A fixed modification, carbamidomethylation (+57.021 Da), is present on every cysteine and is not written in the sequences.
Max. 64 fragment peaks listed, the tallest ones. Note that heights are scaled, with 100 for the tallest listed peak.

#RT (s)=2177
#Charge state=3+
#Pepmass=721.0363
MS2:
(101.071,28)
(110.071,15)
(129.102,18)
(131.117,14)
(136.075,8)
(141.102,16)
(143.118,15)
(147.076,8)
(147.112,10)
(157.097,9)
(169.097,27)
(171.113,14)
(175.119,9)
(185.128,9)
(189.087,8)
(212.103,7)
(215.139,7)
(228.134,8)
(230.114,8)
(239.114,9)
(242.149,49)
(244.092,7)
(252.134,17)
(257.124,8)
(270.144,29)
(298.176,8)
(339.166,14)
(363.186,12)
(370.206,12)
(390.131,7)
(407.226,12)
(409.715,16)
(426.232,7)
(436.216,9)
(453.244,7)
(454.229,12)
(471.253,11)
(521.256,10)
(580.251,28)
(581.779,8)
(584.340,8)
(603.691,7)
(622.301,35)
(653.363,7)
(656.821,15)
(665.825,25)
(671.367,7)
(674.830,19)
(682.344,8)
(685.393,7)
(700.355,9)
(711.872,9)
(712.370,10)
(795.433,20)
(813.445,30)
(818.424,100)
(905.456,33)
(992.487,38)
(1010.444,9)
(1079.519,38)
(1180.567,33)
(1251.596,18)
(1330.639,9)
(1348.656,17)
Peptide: IQQTLSAAPATSSSPVTSASEK
Confidence in the match: 0.99
Chemical formula: C90H153N25O36
Monoisotopic mass: 2160.0910 Da
Mass error: -1.8 ppm
Cleavages seen: 16 of 21
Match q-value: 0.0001
Residues whose order the peaks leave open: I1-Q2, P15-V16, S18-A19, S20-E21
Ion assignments: y1 +K = 147.112 | y3 +SE = 363.186 | y5 +SA = 521.256 | y6 +T = 622.301 | y8 +PV = 818.424 | y8^2 = 409.715 | y9 +S = 905.456 | y10 +S = 992.487 | y11 +S = 1079.519 | y12 +T = 1180.567 | y13 +A = 1251.596 | y14 +P = 1348.656 | y14^2 = 674.830 | b2 +IQ = 242.149 | b3 +Q = 370.206 | b4 +T = 471.253 | b5 +L = 584.340 | b6 +S = 671.367 | b8 +AA = 813.445 | y1-18 = 129.102 | y12-18^2 = 581.779 | y14-18 = 1330.639 | y14-18^2 = 665.825 | b4-18 = 453.244 | b4-17 = 454.229 | b6-18 = 653.363 | b8-18 = 795.433 | int(AP-28) = 141.102 | int(AP) = 169.097 | int(TS) = 189.087 | int(QT-18) = 212.103 | int(TL) = 215.139 | int(QT) = 230.114 | int(PAT-18) = 252.134 | int(QQ) = 257.124 | int(PAT) = 270.144 | int(PVT) = 298.176 | imm(Q) = 101.071

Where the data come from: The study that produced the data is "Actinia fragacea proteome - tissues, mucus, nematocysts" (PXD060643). In terms of species, the sample is from Actinia fragacea. Digestion: trypsin. The instrument used was Q Exactive HF.